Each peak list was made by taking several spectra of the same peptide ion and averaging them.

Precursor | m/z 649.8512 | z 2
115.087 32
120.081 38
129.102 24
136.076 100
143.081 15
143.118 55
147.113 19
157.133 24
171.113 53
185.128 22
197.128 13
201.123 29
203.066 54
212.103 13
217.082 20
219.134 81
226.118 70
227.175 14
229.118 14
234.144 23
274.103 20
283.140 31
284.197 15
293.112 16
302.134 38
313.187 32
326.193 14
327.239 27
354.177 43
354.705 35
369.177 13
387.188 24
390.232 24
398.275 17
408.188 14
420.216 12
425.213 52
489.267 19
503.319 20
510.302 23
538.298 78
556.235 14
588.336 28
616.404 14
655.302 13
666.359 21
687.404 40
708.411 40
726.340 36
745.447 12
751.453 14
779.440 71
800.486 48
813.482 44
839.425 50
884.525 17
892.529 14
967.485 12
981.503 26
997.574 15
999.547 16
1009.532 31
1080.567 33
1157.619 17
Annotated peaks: 201.123 = y2-H2O, 203.066 = b2, 219.134 = y2, 302.134 = b3, 655.302 = b7, 726.340 = b8, 839.425 = b9, 997.574 = y11, 1009.532 = b11, 1080.567 = b12
Peptide: SDVPQGAAILGAIS [99%]
PTMs: none; Elemental formula: C56H95N15O20; Cleavages seen: 7 of 13; Protein: Fructose-bisphosphate aldolase class 2 (fbaA, P0AB71); Residues the ladder does not order: S1-D2, P4-A7, L10-G11, I13-S14

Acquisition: The sample was taken from Escherichia coli. The method of fragmentation was HCD.